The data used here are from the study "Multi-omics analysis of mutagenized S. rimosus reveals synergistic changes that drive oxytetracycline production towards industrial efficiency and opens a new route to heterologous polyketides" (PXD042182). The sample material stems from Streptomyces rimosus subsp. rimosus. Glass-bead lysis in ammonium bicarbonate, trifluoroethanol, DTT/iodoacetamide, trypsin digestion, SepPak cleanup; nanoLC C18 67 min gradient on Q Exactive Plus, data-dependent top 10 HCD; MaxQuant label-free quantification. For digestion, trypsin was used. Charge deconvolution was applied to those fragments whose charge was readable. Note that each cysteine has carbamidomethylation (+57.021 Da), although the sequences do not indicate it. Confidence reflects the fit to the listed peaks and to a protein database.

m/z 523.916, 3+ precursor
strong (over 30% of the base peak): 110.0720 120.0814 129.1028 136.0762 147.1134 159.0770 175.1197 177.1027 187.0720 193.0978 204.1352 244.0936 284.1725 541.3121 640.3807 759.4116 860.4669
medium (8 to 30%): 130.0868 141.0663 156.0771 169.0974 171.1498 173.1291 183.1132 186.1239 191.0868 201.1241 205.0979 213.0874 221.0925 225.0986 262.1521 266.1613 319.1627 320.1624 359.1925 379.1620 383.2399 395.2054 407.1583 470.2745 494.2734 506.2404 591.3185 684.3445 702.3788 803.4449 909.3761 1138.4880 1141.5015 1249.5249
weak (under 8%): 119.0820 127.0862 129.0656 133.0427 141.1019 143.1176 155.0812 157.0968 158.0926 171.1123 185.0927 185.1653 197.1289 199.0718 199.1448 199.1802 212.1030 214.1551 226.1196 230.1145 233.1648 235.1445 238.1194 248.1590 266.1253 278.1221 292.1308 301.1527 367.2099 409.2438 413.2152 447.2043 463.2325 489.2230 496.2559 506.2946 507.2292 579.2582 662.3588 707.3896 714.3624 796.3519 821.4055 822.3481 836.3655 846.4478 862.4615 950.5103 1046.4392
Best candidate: VVPDIHSQDMEGSR
Match probability: 90%
Mods: none; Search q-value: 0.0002; From protein: Glyoxalase-like domain protein (SRIMR7_04890, A0ABY3YVL2); Protein positions: 6-19; Protein's organism: Streptomyces rimosus; Precursor neutral mass: 1568.726 Da; Order taken from the database: P3-I5, Q8-D9, M10-G12
Identified fragments:
  110.0720 immonium H
  158.0926 y1-NH3
  171.1498 a2
  175.1197 y1
  199.1448 b2
  262.1521 y2
  506.2946 b5-H2O
  579.2582 y5
  822.3481 y7
  909.3761 y8
  1046.4392 y9
  1141.5015 y10-H2O